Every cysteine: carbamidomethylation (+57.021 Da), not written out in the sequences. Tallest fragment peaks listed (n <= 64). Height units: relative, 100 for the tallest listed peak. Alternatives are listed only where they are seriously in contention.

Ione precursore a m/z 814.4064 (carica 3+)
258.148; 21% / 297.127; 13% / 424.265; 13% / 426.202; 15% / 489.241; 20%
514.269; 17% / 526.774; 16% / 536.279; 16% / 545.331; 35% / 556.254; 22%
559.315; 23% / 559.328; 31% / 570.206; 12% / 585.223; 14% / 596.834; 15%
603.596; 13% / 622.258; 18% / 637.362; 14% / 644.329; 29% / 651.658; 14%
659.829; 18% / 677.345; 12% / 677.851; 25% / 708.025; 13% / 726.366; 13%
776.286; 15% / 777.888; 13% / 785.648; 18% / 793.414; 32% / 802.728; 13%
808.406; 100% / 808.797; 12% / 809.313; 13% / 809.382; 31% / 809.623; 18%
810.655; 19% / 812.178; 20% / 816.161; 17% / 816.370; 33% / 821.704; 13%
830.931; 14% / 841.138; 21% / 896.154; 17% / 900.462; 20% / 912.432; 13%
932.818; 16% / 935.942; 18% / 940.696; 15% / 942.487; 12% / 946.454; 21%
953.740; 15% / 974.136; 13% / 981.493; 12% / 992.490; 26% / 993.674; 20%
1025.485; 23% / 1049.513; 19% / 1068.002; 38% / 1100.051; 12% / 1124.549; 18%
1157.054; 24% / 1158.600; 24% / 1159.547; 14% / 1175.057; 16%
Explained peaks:
637.362 → y5
677.345 → y11^2+
992.490 → y17^2+
1157.054 → y20^2+ +SEL
644.329 → b6
258.148 → y2-H2O
556.254 → b5-NH3
808.406 → precursor-H2O^3+
First choice: KSELDAIMAETQKEETFLTEK (prob. 90%)
Modified residues: none
Calculated mass: 2440.2043 Da
Precursor error: -2.8 ppm
Bond coverage: 5 of 20
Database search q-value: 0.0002
Observed mass: 2440.197 Da
Residues the ladder does not order: S2-L4, D5-A6, I7-E10, T11-T16, F17-K21

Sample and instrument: Organism(s): Flavobacterium sp. F52. Sample conditions: strain: DSM2064 (UW101); material: whole cells; medium: minimal A medium with glucose. enzyme=trypsin. The measurements were made on Orbitrap Fusion.